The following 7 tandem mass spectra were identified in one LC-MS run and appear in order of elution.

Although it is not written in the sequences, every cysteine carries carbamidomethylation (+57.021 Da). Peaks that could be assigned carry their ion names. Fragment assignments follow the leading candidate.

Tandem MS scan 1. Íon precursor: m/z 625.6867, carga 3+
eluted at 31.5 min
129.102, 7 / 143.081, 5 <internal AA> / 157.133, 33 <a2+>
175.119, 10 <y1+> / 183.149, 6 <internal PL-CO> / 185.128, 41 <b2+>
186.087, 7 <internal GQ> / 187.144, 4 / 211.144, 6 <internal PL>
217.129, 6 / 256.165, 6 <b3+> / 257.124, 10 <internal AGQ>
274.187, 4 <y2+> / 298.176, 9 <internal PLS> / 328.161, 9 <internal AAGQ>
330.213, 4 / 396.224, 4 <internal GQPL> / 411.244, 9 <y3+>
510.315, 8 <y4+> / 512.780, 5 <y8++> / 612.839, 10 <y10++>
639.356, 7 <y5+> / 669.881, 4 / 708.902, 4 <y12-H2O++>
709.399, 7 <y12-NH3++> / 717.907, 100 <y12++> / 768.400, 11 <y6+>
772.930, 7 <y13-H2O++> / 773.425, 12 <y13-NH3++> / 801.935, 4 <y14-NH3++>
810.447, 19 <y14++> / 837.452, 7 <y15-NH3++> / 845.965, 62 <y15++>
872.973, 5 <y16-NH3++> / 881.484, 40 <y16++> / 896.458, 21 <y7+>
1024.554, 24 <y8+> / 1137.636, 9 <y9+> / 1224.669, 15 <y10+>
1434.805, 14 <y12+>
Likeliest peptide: IAAGQPLSIKQEEVHVR [high]

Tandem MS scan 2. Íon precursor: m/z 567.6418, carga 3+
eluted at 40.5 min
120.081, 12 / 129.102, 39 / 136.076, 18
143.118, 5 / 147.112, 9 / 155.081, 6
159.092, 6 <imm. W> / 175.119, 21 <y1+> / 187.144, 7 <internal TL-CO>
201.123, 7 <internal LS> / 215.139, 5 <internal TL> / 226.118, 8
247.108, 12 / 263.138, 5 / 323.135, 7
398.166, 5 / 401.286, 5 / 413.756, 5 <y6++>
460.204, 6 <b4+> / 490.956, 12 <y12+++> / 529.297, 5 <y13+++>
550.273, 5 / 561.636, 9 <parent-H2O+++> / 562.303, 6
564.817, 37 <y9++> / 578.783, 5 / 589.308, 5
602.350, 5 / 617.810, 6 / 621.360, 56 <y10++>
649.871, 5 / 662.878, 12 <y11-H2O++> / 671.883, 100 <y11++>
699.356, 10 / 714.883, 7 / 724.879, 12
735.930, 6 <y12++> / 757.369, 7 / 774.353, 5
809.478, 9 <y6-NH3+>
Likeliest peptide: DDKTLSTNPLVWRR [fairly high]

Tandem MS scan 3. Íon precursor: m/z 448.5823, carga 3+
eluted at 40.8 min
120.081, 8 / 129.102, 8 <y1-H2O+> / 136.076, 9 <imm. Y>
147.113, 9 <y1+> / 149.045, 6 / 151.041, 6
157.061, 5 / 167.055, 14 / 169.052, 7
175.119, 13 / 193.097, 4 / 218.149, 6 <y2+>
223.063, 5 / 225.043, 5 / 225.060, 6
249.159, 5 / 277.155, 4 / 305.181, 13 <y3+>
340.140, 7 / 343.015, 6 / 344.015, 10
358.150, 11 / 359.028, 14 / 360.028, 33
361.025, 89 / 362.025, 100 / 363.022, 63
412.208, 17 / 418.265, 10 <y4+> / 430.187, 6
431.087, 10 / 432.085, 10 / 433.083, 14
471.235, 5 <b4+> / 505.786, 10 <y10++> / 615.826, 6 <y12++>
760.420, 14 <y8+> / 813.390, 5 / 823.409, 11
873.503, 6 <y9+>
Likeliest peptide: IGYHLGDAVLSAK [fairly high]

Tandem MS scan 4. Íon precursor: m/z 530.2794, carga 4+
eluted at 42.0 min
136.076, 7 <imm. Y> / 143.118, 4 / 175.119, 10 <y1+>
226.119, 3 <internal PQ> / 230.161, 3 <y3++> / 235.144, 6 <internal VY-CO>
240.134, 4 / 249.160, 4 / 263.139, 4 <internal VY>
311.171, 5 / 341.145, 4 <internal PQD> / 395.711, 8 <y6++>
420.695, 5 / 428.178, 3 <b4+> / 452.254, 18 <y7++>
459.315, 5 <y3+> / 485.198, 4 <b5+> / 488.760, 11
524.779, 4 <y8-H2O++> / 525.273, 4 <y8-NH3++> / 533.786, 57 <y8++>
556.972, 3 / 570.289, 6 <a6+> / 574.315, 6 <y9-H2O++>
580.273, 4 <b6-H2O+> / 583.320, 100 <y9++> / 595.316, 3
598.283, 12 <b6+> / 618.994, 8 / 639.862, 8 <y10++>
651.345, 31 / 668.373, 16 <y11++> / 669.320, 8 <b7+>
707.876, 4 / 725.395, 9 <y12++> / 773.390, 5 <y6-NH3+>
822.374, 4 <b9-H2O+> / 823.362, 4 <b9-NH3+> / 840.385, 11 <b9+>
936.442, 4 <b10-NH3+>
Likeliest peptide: SPQDGLANGIVYISEDRKR [high]

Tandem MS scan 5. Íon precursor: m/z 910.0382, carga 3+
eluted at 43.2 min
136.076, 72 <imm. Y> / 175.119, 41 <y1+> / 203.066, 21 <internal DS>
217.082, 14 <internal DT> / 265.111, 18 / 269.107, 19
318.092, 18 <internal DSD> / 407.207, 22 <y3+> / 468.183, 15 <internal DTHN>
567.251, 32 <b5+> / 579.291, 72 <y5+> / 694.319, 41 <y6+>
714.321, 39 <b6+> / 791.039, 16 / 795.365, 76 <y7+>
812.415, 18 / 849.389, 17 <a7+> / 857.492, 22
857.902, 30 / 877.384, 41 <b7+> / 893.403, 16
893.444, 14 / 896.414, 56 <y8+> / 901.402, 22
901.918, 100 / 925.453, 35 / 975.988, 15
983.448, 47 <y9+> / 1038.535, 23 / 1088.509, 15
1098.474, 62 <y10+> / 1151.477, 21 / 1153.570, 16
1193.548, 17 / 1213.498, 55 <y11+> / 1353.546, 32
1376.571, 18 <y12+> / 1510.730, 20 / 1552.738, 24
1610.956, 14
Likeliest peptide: VDTHNFYGTDSDYDDSTTDTATMR [high]

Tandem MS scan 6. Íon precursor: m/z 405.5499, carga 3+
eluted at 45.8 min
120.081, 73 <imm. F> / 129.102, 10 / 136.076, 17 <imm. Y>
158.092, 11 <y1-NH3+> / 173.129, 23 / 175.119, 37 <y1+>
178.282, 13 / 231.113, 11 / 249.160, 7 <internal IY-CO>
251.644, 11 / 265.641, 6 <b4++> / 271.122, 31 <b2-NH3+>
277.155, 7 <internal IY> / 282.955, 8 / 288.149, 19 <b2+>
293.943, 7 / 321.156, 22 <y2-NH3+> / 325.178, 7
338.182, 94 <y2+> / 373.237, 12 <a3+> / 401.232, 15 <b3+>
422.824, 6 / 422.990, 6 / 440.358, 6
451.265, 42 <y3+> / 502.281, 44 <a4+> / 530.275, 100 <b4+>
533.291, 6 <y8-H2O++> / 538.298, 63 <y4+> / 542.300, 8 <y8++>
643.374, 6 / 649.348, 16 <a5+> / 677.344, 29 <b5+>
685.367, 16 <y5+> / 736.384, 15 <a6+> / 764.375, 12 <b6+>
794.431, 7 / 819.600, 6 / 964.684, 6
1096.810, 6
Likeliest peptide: MRLEFSIYR [high]

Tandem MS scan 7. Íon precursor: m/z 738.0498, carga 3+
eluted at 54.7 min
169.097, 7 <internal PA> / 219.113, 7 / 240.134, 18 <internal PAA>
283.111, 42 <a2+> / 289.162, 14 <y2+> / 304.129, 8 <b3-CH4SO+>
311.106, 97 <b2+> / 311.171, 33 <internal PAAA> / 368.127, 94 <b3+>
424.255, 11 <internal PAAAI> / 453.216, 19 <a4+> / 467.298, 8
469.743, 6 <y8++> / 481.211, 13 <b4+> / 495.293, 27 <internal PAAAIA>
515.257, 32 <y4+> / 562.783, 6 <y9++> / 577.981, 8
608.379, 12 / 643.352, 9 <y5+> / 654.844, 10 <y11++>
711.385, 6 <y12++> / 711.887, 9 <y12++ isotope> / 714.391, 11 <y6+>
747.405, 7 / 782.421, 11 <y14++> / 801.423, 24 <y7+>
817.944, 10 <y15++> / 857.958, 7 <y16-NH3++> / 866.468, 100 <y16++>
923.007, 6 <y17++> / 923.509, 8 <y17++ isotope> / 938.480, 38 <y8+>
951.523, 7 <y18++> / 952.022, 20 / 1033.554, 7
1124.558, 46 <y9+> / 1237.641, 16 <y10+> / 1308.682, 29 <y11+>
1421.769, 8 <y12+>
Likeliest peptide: M[Oxidation]YGLPAAAIAIWHSAKPENR [high]

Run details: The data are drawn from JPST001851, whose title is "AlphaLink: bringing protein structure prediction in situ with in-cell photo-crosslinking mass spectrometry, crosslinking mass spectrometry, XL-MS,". This one is from Escherichia coli. Recorded for this sample: run type: fraction series; strain: K12; material: cells; treatment: photo-leucine labelling and in-cell UV crosslinking; dose: 0.75 mM photo-leucine; time: 22 h growth; medium: M9 minimal medium with 0.2% glucose; extract: membrane fraction, crosslinked peptides enriched by SCX and SEC; fraction: SCX20_SEC10. The proteins were cleaved with trypsin. Run on Orbitrap Fusion Lumos.